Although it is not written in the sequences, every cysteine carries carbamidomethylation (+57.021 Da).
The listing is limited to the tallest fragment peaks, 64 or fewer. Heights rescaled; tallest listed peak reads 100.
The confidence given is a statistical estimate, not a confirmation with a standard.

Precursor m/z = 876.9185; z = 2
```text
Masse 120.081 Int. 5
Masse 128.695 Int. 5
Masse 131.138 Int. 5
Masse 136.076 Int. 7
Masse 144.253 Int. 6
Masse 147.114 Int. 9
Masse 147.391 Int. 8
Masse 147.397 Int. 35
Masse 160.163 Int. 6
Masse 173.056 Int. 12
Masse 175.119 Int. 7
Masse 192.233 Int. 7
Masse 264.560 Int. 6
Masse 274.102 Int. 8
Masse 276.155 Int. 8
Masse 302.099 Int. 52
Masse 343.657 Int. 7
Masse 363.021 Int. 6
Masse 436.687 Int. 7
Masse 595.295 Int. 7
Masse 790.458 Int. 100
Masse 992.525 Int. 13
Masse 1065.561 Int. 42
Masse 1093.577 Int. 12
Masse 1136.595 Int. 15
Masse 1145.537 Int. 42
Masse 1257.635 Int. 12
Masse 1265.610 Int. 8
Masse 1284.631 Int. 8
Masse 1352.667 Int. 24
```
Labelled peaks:
mz,ion
147.114,y1+
276.155,y2+
1065.561,y9+
1136.595,y10+
1352.667,y12+
173.056,b2+
302.099,b3+
274.102,a3+
136.076,imm(Y)
Potential peptides:
* DGEVSEAGSYQQLLEK	fairly confident
Modified residues: none
Formula: C74H117N19O30
Monoisotopic mass: 1751.8214 Da
Precursor mass error: +0.6 ppm
Intensity explained: 36%
Bonds covered: 7 of 15
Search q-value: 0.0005
Observed mass: 1751.822 Da

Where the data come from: The study covers Spodoptera frugiperda and Trichoplusia ni. Sample conditions: strain: High Five; material: cells; extract: tryptic peptides, high pH reversed-phase prefractionated; method: MaxQuant Andromeda peak list, HCD FTMS. Digestion: trypsin. Note that fragments of known charge are reported as if singly charged.